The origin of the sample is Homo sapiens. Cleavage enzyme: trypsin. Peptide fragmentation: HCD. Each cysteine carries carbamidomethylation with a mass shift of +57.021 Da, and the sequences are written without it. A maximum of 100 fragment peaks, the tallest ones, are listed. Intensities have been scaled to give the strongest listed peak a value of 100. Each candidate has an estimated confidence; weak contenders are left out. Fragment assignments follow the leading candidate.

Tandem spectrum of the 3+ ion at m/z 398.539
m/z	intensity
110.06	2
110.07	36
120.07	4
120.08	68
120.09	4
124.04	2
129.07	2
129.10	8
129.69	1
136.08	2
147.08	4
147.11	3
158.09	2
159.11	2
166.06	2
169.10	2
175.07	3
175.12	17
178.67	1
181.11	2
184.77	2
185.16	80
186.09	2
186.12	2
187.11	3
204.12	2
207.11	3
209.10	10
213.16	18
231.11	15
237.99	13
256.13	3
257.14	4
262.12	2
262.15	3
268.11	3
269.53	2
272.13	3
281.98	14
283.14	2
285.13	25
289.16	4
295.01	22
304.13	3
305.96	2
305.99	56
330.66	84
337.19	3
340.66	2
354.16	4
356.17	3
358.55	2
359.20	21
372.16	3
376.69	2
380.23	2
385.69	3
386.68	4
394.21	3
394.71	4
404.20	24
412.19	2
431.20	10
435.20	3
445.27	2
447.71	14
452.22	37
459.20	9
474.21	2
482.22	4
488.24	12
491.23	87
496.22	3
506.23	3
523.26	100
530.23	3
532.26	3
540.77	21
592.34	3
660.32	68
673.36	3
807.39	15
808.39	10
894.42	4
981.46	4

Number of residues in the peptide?
The peptide is 10 residues long.

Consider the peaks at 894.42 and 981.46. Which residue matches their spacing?
They sit 87.04 apart, and that matches serine (S) (residue mass 87.03).

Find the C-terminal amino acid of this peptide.
R, that is, arginine.

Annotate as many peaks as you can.
imm. H at 110.07, imm. F at 120.08, imm. Y at 136.08, int SS-28 at 147.08, y1-17 at 158.09, int VS-28 at 159.11, int VS-18 at 169.10, int SS at 175.07, y1 at 175.12, int HA-28 at 181.11, a2 at 185.16, int VS at 187.11, int HA at 209.10, b2 at 213.16, int FH-28 at 257.14, y2-17 at 272.13, int FH at 285.13, y2 at 289.16, y5^2 at 330.66, int SFH-18 at 354.16, int FHA at 356.17, int SFH at 372.16, y6^2 at 404.20, y3-17 at 435.20, y7^2 at 447.71, y3 at 452.22, int SSFH at 459.20, y8-18^2 at 482.22, y8^2 at 491.23, y4-17 at 506.23, y4 at 523.26, y9^2 at 540.77, y5 at 660.32, y6 at 807.39, y7 at 894.42, y8 at 981.46

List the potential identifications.
LVSSFHAYNR (confidence 99%)

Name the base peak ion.
It is y4 at m/z 523.26: the last 4 residues (AYNR), charge 1+.

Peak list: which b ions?
b2.